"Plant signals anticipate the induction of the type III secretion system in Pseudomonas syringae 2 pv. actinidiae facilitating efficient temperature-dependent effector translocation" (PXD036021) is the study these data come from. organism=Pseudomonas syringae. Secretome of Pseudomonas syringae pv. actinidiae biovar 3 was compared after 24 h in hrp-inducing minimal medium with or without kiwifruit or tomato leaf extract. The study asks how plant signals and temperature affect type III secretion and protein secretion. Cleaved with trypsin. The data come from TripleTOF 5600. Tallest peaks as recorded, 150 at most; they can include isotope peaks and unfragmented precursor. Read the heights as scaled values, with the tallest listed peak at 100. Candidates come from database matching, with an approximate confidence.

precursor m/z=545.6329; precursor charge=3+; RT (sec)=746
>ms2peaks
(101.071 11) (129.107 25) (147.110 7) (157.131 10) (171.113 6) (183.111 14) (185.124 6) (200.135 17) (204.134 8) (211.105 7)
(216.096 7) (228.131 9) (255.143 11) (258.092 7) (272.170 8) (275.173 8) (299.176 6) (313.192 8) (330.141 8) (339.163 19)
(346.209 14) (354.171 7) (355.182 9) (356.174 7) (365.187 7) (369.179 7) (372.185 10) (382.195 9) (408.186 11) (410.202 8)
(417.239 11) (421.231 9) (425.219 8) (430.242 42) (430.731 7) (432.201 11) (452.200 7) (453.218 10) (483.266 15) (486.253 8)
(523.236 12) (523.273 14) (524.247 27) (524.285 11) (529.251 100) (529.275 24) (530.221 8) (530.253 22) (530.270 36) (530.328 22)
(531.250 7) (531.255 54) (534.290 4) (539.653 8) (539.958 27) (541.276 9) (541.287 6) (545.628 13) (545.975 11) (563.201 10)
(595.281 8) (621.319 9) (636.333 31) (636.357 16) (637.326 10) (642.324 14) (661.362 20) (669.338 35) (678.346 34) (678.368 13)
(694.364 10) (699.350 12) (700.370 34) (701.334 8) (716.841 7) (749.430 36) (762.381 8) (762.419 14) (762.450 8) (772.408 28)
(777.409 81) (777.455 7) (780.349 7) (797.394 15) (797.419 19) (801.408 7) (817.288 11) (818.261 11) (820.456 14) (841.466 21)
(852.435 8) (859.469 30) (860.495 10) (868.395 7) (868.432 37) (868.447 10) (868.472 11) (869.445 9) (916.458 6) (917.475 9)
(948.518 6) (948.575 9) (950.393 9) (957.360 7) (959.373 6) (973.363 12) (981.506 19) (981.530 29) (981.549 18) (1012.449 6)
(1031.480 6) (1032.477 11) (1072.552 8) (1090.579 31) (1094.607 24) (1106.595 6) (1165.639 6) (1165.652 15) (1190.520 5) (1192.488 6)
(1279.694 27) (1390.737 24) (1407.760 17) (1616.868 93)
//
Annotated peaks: y2 = 204.13 | y3 = 275.17 | y4 = 346.21 | y5 = 483.27 | y6 = 669.34 | y7 = 797.39 | y8 = 868.45 | y9 = 981.53 | y10 = 1094.61 | y11 = 1165.65 | y12 = 1279.69 | y13 = 1407.76 | b2 = 228.13 | b5 = 541.28 | y13-NH3 = 1390.74 | b2-NH3 = 211.11 | b3-NH3 = 339.16 | b4-NH3 = 453.22 | b5-H2O = 523.27 | b5-NH3 = 524.25 | b6-H2O = 636.36 | b6-NH3 = 637.33 | b7-H2O = 749.43 | b8-H2O = 820.46 | b9-H2O = 948.52 | b11-H2O++ = 636.33 | a1 = 101.07 | a2 = 200.14 | precursor-NH3+++ = 539.96 | precursor+++ = 545.63 | y8 isotope = 869.45
Candidate: QVQNALLAQWHAAGK
Match probability: 99%
Other contenders: none close
Chemical formula: C73H115N23O20
Theoretical neutral mass: 1633.8689 Da
Matched intensity: 27%
Backbone bonds with an ion: 12 of 14
Observed mass: 1633.877 Da